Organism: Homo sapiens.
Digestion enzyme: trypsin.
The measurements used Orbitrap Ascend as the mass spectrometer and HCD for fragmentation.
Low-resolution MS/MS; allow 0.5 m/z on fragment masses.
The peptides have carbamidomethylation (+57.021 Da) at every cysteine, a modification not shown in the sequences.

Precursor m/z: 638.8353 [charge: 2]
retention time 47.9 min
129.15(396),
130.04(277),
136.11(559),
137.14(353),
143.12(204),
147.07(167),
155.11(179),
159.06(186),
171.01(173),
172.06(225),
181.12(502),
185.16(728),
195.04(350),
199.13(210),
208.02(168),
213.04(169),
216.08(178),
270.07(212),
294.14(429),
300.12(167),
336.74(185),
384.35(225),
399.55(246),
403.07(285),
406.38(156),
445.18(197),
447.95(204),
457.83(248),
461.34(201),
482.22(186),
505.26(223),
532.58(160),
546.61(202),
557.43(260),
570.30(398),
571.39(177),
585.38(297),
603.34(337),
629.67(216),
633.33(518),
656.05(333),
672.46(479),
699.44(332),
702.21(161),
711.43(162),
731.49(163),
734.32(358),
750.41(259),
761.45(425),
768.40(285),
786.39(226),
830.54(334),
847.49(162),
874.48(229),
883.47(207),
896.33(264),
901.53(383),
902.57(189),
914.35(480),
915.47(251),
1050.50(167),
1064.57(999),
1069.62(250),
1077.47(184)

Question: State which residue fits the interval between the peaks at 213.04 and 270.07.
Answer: Gap: 57.03 | Match: glycine (G) | Residue mass: 57.02

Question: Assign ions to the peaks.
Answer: 155.11 -> y1 +K[Label:13C(6)15N(2)]; 603.34 -> y5; 750.41 -> y6 +F; 1064.57 -> y10; 213.04 -> b2 +VI; 270.07 -> b3 +G; 731.49 -> b8; 300.12 -> y2-H2O; 585.38 -> y5-H2O; 195.04 -> b2-H2O; 185.16 -> a2; 629.67 -> precursor-H2O++; 136.11 -> imm Y

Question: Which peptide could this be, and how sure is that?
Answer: VIGAGEFGEVYK[Label:13C(6)15N(2)] - near certain